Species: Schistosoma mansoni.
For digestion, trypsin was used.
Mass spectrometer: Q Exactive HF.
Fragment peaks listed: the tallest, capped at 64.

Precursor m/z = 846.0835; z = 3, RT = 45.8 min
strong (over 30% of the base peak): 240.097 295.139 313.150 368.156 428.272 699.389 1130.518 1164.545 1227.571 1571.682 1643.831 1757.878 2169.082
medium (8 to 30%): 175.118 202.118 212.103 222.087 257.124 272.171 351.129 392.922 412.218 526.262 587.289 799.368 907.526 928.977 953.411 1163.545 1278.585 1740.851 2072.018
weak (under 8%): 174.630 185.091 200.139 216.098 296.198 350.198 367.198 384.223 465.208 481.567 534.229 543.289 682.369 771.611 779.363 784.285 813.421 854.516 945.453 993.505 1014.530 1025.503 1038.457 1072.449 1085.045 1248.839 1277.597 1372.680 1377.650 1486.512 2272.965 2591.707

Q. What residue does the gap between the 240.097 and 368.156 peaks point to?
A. Gap of 128.059 observed, consistent with residue mass 128.059 for glutamine (Q).

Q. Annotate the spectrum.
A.
175.118 → y1
185.091 → internal-PS
212.103 → a2
216.098 → internal-SQ
222.087 → b2-H2O
240.097 → b2
257.124 → internal-QQ
272.171 → y2
295.139 → internal-QPS-H2O
313.150 → internal-QPS
350.198 → y6(2+)
351.129 → b3-NH3
368.156 → b3
412.218 → internal-PSQV
428.272 → y3
465.208 → b4
526.262 → internal-PSQVN
534.229 → b5-H2O
699.389 → y6
779.363 → b7
813.421 → y16-H2O(2+)
928.977 → y18(2+)
1014.530 → y9
1085.045 → y21(2+)
1130.518 → b11-H2O
1643.831 → y16
1740.851 → y17-NH3
1757.878 → y17
2072.018 → y20
2169.082 → y21

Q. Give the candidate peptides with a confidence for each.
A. [Gln->pyro-Glu]-QQQPSQVNPTGTSSVVTDVGDRPR, 99%